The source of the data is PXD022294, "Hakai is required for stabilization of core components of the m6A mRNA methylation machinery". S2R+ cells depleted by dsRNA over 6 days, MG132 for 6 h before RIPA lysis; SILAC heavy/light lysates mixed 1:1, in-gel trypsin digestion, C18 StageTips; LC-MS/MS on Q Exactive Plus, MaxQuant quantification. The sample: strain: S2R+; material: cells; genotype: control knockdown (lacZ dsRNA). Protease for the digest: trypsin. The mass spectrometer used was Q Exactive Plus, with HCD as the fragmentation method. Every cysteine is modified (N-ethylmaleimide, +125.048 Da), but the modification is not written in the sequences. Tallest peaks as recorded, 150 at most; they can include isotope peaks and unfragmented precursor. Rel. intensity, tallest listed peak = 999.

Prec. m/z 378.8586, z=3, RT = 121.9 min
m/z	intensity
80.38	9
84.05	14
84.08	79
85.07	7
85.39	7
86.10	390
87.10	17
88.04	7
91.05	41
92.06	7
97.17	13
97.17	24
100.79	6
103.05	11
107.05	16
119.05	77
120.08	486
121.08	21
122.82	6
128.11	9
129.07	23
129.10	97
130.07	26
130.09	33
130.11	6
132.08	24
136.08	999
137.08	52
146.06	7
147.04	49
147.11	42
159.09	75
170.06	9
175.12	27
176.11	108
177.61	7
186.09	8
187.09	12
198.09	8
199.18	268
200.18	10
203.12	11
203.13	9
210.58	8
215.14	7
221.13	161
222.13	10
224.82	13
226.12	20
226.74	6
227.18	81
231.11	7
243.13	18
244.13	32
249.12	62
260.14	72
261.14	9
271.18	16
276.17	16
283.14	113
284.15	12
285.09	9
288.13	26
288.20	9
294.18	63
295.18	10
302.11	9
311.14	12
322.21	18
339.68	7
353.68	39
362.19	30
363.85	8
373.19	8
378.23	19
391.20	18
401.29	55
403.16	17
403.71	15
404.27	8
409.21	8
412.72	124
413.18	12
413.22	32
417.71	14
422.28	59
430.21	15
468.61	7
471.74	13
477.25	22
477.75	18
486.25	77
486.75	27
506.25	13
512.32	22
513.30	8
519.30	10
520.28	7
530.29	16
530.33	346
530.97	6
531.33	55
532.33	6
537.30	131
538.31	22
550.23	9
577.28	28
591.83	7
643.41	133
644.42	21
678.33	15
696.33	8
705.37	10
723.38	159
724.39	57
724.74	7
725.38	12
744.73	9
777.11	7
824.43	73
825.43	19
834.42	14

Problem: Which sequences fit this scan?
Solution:
1. YFTWDKFK: near certain

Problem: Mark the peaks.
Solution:
m/z 84.08: imm. K-NH3
m/z 88.04: imm. D
m/z 120.08: imm. F
m/z 121.08: imm. F 13C
m/z 129.10: y1-H2O
m/z 130.09: y1-NH3
m/z 130.11: y1-H2O 13C
m/z 136.08: imm. Y
m/z 137.08: imm. Y 13C
m/z 147.11: y1
m/z 159.09: imm. W
m/z 203.13: y3-NH3^2
m/z 221.13: int. FT-CO
m/z 222.13: int. FT-CO 13C
m/z 231.11: int. FT-H2O
m/z 244.13: int. DK
m/z 249.12: int. FT
m/z 260.14: int. TW-CO
m/z 261.14: int. TW-CO 13C
m/z 276.17: y2-H2O
m/z 283.14: a2
m/z 284.15: a2 13C
m/z 288.13: int. TW
m/z 294.18: y2
m/z 295.18: y2 13C
m/z 302.11: int. WD
m/z 311.14: b2
m/z 353.68: y5-NH3^2
m/z 362.19: y5^2
m/z 373.19: parent-NH3^3
m/z 391.20: int. DKF
m/z 403.16: int. TWD
m/z 403.71: y6-H2O^2
m/z 404.27: y3-H2O
m/z 412.72: y6^2
m/z 413.22: y6^2 13C
m/z 422.28: y3
m/z 430.21: int. WDK
m/z 477.25: y7-H2O^2
m/z 477.75: y7-H2O^2 13C
m/z 486.25: y7^2
m/z 486.75: y7^2 13C
m/z 519.30: y4-H2O
m/z 537.30: y4
m/z 538.31: y4 13C
m/z 550.23: int. FTWD
m/z 577.28: int. WDKF
m/z 705.37: y5-H2O
m/z 723.38: y5
m/z 724.39: y5 13C
m/z 725.38: y5 13C2
m/z 824.43: y6
m/z 825.43: y6 13C

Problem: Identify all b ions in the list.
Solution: b2.

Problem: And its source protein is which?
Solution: Glucosidase II subunit alpha (GCS2alpha, Q7KMM4), residues 416 to 423.

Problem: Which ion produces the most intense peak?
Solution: The annotation at m/z 136.08 is imm. Y, which stands for the immonium ion of tyrosine.

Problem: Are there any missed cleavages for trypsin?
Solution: 1 found, after K6.